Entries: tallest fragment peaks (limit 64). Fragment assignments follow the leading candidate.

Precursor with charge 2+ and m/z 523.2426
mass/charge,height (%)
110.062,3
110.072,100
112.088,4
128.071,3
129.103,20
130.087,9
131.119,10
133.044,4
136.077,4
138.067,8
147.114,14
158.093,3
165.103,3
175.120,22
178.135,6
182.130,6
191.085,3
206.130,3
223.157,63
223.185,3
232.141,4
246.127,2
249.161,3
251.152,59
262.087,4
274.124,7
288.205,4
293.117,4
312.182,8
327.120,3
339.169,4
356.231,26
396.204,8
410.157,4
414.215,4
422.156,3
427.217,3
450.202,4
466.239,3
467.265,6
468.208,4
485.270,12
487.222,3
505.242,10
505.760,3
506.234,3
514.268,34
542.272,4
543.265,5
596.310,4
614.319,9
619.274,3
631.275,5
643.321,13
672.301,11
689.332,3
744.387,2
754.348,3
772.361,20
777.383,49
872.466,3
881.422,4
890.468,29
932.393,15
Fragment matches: H immonium = 110.072; y1 = 175.120; y6 = 772.361; y7 = 932.393; y5 = 643.321; y2 = 312.182; b2 = 274.124; y4 = 542.272; R-NH3 immonium = 112.088; C(cam) immonium = 133.044; y6-H2O = 754.348; y1-NH3 = 158.093; a2 = 246.127
Candidates, best first:
#1 IC(+57.02)ETTEHR, 99%
Mods: carbamidomethylation on C2 | Calculated mass: 1044.4658 Da | Mass error: +4.6 ppm | Bonds covered: 6 of 7 | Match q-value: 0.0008 | Protein: Asparagine--tRNA ligase, cytoplasmic (A0A8R2AHG8) | Residues: 123-130 | Taxon: Bombyx mori | Observed mass: 1044.471 Da

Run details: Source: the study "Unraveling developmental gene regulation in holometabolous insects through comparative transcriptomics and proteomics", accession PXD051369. Sample origin: Bombyx mori. Sample conditions: material: whole animal; time: egg, freshly laid (white); stage: egg. The peptides come from proteins digested with trypsin. The spectra come from Orbitrap Exploris 480, and fragmentation was by HCD.